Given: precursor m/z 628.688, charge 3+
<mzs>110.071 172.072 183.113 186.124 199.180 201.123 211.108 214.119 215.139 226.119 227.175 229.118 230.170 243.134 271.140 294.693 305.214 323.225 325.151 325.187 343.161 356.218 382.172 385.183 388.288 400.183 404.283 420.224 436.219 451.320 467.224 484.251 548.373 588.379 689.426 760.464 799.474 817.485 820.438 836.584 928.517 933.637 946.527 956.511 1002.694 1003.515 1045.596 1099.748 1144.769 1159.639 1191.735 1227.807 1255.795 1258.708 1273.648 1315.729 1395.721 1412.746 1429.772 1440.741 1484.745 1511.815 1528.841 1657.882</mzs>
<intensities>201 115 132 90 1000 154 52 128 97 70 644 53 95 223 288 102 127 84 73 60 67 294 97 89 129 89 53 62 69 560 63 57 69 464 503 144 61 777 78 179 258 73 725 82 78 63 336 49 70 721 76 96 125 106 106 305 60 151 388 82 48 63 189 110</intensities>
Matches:
* ILEVNGVNVEGATHK(tmtpro) (confident)
Mods: a TMTpro tag on K15
Monoisotopic mass: 1883.0437 Da
Matched intensity: 82%
Bonds covered: 13 of 14
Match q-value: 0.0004
Measured neutral mass: 1883.042 Da
Annotation:
199.180: a2
817.485: y5
946.527: y6
1159.639: y8
227.175: b2
451.320: y1
689.426: y3
588.379: y2
1429.772: y11
1045.596: y7
1315.729: y10
356.218: b3
271.140: VNG internal
928.517: y6-H2O
243.134: LE internal
110.071: imm H
1528.841: y12
201.123: EV-CO internal
1412.746: y11-NH3
760.464: y4
214.119: VN internal
305.214: tag ion
172.072: NG internal
1657.882: y13
1258.708: y9
294.693: y2²⁺
215.139: LE-CO internal
186.124: VN-CO internal
385.183: NGVN internal
400.183: EVNG internal
820.438: y13-H2O²⁺
325.151: EVN-H2O internal
343.161: EVN internal
1511.815: y12-NH3
799.474: y5-H2O
229.118: EV internal
211.108: EV-H2O internal

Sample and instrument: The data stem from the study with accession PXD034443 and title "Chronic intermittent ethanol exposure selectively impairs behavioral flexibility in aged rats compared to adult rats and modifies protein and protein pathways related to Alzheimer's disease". The analysed material came from Rattus norvegicus. Sample details: material: hippocampus; time: young adult (8 weeks old at start); tmt mix: ethanol gavage and water gavage rats; fraction: 20. The proteins underwent trypsin digestion. Tandem mass spectra were obtained on Q Exactive HF.